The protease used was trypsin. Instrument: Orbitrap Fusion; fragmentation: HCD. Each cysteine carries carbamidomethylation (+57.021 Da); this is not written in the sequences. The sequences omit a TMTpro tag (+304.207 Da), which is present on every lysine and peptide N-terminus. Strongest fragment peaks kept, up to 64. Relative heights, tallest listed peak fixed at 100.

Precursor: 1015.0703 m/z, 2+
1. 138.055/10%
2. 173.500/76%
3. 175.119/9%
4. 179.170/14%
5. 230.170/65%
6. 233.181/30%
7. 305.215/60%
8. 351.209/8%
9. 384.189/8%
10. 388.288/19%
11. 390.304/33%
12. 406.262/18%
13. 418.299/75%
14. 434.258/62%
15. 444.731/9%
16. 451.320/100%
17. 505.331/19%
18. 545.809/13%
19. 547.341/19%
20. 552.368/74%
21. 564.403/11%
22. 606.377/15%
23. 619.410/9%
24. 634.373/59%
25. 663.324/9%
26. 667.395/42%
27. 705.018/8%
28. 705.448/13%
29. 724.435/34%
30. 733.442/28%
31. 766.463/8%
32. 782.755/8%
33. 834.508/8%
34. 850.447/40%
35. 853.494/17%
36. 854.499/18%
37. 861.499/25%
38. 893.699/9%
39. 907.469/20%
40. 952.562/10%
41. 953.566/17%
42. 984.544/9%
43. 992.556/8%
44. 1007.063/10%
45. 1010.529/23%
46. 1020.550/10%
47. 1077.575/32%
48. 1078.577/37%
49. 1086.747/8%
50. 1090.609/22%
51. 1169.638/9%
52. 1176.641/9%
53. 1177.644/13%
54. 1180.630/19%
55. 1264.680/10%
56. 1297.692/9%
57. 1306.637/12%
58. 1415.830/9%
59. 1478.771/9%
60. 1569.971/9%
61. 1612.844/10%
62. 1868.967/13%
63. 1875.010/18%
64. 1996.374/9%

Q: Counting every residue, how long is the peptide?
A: 13 residues in total.

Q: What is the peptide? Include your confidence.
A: ISEVQTDVSVDTK
Confidence in the match: 0.99
Alternative assignments: none

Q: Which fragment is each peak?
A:
m/z 305.215: whole tag
m/z 390.304: a1
m/z 418.299: b1
m/z 451.320: y1
m/z 505.331: b2
m/z 552.368: y2
m/z 606.377: a3
m/z 634.373: b3
m/z 667.395: y3
m/z 705.448: a4
m/z 733.442: b4
m/z 766.463: y4
m/z 853.494: y5
m/z 854.499: y5 13C
m/z 861.499: b5
m/z 952.562: y6
m/z 1077.575: b7
m/z 1078.577: b7 13C
m/z 1176.641: b8
m/z 1177.644: b8 13C
Another precursor seems to contribute: EISTDGLGGGDCLK, charge 2, m/z 1015.54; its peaks: b2 547.341, y2 564.403, y3 724.435, b5 850.447, b6 907.469, y7 1010.529, b7 1020.550, y9 1180.630, b11 1306.637